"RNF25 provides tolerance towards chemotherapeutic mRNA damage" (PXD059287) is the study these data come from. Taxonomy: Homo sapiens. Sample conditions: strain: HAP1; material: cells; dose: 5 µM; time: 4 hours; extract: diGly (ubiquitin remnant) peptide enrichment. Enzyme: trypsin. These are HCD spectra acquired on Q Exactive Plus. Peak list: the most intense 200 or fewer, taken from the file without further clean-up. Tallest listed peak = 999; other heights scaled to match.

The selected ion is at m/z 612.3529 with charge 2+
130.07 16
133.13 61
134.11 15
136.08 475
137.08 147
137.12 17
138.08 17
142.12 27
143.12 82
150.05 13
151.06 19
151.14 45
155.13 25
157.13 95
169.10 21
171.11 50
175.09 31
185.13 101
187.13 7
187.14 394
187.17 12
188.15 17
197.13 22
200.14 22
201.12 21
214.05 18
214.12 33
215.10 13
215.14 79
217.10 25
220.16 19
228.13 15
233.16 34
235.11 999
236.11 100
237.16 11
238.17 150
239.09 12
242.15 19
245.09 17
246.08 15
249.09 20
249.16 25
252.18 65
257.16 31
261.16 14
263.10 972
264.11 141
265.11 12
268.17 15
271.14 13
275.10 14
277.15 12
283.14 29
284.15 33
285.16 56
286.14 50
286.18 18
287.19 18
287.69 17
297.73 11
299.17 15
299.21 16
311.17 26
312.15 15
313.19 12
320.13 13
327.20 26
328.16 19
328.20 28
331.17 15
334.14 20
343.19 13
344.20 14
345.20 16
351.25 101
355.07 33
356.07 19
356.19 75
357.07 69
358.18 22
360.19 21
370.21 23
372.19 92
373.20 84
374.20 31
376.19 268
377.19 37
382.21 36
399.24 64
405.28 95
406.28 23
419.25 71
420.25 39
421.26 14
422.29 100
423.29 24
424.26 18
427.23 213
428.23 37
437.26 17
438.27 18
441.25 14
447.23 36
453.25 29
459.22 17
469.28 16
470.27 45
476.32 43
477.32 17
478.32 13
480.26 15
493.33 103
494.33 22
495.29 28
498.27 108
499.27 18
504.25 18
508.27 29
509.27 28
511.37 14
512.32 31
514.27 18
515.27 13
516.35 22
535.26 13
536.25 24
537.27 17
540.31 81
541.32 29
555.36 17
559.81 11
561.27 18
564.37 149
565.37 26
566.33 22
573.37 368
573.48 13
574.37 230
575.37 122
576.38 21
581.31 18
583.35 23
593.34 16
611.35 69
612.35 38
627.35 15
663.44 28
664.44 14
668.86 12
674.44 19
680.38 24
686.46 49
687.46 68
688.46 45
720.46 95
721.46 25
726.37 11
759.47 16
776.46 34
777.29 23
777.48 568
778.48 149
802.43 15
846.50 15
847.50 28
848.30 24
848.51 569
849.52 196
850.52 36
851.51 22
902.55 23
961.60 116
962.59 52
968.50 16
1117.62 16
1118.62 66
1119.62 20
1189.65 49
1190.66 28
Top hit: DFLAGGVAAAISK(+4.03) [confident]
PTMs: a SILAC label on K13 | Calculated monoisotopic mass: 1222.6859 Da | Protein: ADP/ATP translocase 2 (SLC25A5, P05141) | Position in protein: 11-23 | Measured neutral mass: 1222.691 Da
Peak labels:
- 133.13: y1-H2O
- 134.11: y1-NH3
- 143.12: int(VA-CO)
- 151.14: y1
- 157.13: int(LA-CO)
- 171.11: int(VA)
- 185.13: int(LA)
- 201.12: int(IS)
- 214.12: int(GGV)
- 220.16: y2-H2O
- 228.13: int(GVA)
- 233.16: int(FL-CO)
- 235.11: a2
- 236.11: a2 isotope
- 238.17: y2
- 242.15: int(LAG)
- 245.09: b2-H2O
- 261.16: int(FL)
- 263.10: b2
- 264.11: b2 isotope
- 265.11: b2 2nd isotope
- 285.16: int(AGGV)
- 299.17: int(LAGG)
- 313.19: int(VAAA)
- 327.20: int(AAAI)
- 351.25: y3
- 358.18: b3-H2O
- 376.19: b3
- 377.19: b3 isotope
- 422.29: y4
- 423.29: y4 isotope
- 447.23: b4
- 493.33: y5
- 494.33: y5 isotope
- 504.25: b5
- 561.27: b6
- 564.37: y6
- 565.37: y6 isotope
- 612.35: prec 2+
- 663.44: y7
- 664.44: y7 isotope
- 720.46: y8
- 721.46: y8 isotope
- 759.47: y9-H2O
- 777.48: y9
- 778.48: y9 isotope
- 848.51: y10
- 849.52: y10 isotope
- 850.52: y10 2nd isotope
- 961.60: y11
- 962.59: y11 isotope